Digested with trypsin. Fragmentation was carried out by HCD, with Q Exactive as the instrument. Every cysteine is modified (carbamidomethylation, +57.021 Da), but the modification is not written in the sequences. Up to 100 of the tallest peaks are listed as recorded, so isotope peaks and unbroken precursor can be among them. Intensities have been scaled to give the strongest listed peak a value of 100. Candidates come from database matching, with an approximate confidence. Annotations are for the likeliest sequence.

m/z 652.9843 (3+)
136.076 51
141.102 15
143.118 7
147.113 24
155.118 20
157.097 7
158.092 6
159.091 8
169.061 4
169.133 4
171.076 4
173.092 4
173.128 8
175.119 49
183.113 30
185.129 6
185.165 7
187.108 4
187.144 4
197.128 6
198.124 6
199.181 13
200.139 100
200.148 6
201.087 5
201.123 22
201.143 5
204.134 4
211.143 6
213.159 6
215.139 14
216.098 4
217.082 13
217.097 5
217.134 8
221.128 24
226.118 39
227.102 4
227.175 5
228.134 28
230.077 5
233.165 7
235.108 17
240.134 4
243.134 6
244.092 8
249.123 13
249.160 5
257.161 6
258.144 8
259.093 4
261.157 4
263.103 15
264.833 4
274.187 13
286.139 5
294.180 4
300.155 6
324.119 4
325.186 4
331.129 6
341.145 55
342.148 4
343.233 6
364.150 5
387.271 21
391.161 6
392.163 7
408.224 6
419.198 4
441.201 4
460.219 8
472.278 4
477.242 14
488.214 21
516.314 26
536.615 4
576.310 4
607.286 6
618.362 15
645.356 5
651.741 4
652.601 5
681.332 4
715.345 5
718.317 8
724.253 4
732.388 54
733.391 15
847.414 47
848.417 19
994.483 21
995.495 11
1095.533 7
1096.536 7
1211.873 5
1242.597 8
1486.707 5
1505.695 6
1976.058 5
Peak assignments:
- y1-NH3, 158.092
- y1, 175.119
- a2, 200.139
- b2, 228.134
- y2-NH3, 257.161
- y2, 274.187
- b3, 325.186
- int PQD, 341.145
- int PQD isotope, 342.148
- int TFD, 364.150
- y3, 387.271
- int QDF, 391.161
- int PQDF, 488.214
- y4, 516.314
- y5, 645.356
- b6, 715.345
- y6, 732.388
- y6 isotope, 733.391
- y7, 847.414
- y7 isotope, 848.417
- y8, 994.483
- y8 isotope, 995.495
- y9, 1095.533
- y9 isotope, 1096.536
- y10, 1242.597
ID: NIPQDFFTFDSEEIVR
Confidence in the match: 99%
Error: +2.3 ppm
Share of listed intensity explained: 45%
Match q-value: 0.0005
Precursor neutral mass: 1955.931 Da
Order taken from the database: N1-I2, Q4-F6